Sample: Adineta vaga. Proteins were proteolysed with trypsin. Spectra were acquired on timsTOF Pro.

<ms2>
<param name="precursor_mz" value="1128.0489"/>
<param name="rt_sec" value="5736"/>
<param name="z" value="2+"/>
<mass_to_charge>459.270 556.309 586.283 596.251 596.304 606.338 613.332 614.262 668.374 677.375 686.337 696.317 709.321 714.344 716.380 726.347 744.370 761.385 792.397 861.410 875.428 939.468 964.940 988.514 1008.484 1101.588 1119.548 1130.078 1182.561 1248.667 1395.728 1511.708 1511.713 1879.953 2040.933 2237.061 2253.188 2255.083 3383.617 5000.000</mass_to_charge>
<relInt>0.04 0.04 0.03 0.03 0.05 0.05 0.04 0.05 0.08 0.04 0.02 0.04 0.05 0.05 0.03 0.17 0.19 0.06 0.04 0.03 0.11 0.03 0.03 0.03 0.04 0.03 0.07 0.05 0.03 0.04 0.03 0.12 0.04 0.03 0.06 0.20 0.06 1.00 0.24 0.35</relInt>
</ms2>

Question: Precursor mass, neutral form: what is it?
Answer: 2254.083 Da. Working: subtract the proton mass 1.00728 from the m/z, then multiply by 2.

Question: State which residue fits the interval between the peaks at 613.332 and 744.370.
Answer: The observed gap, 131.038, agrees with the residue mass of methionine (M), 131.040.

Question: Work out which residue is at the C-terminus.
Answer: R = arginine.

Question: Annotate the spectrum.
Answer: y4 459.270 | b5 556.309 | b6-NH3 596.304 | y5 606.338 | b6 613.332 | y6 677.375 | a7 716.380 | b7-H2O 726.347 | b7 744.370 | y7 792.397 | y8 939.468 | precursor-NH3++ 1119.548 | y10 1182.561 | y13 1511.708 | y18 2040.933 | precursor 2255.083

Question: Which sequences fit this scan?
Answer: ITLNNGMPMTGWFDAFGLNR
Confidence in the match: 99%
Other candidates: none in contention

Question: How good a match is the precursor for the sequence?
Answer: With a calculated m/z of 1128.0404, the error comes to +7.5 ppm.

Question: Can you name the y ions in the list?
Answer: y4, y5, y6, y7, y8, y10, y13 and y18.

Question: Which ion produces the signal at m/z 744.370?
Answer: Assignment for m/z 744.370: b7, i.e. the first 7 residues (ITLNNGM), charge 1+.

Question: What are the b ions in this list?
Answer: b5, b6 and b7.